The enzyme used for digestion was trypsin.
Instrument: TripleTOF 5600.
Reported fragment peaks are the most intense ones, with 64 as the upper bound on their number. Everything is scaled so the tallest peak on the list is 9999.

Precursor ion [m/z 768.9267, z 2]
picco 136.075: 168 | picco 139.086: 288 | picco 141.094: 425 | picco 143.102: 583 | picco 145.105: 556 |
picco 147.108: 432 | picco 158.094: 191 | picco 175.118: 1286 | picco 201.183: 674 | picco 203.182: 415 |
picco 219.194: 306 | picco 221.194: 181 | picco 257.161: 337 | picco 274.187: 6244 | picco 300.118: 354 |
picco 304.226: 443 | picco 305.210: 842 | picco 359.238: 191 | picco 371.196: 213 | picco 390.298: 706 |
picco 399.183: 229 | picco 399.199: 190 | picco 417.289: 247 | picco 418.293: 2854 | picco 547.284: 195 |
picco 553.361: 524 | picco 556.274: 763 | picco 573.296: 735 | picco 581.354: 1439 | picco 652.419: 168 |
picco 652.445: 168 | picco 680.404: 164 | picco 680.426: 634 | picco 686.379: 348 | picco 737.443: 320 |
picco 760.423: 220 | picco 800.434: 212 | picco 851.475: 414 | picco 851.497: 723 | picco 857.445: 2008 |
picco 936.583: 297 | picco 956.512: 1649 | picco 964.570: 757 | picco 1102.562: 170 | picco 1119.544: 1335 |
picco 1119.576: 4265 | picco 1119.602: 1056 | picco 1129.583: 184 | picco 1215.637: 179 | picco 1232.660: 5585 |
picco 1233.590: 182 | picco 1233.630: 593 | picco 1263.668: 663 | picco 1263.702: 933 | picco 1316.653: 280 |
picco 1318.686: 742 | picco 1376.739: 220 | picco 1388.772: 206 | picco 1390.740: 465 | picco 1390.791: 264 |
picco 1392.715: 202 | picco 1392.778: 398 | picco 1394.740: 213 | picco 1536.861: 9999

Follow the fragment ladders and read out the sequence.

The precursor ion at m/z 768.9267 carries charge 2+, so its neutral mass is 1535.839 Da.

y fragments, read from the C-terminus, starting with one water and one proton (19.018):
y1 175.118: +156.100 = R
y2 274.187: +99.069 = V
y ion 573.296: +299.109 = an unassigned stretch
y ion 686.379: +113.083 = L/I
y ion 800.434: +114.055 = N
y ion 857.445: +57.011 = G
y ion 956.512: +99.067 = V
y ion 1119.576: +163.064 = Y
Intact peptide (MH+) less the final y ion: 417.27 = L/I with the terminal +304.21

b series (read from the N-terminus; start 1.007, a proton):
b1 418.293: +417.286 = L/I with the terminal +304.21
b2 581.354: +163.061 = Y
b3 680.426: +99.072 = V
b4 737.443: +57.017 = G
b5 851.497: +114.054 = N
b6 964.570: +113.073 = L/I

Putting the steps together: (+304.21)-LYVGNL{299.109}VR. This is not a full sequence. Read L as L or I.

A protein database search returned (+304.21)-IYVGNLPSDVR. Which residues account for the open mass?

The gap of 299.109 is PSD, calculated 299.112.
The whole peptide comes to 1535.861 Da, against 1535.839 measured.

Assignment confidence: 90%
Interpreted peaks: 136.08 is Y immonium, 158.09 is y1-NH3, 175.12 is y1, 257.16 is y2-NH3, 274.19 is y2, 300.12 is PSD internal, 305.21 is whole tag, 390.30 is a1, 418.29 is b1, 553.36 is a2, 556.27 is y5-NH3, 573.30 is y5, 581.35 is b2, 680.43 is b3, 686.38 is y6, 737.44 is b4, 760.42 is p-NH3 2+, 800.43 is y7, 851.50 is b5, 857.45 is y8, 936.58 is a6, 956.51 is y9, 964.57 is b6, 1102.56 is y10-NH3, 1119.58 is y10, 1263.70 is b9, 1536.86 is p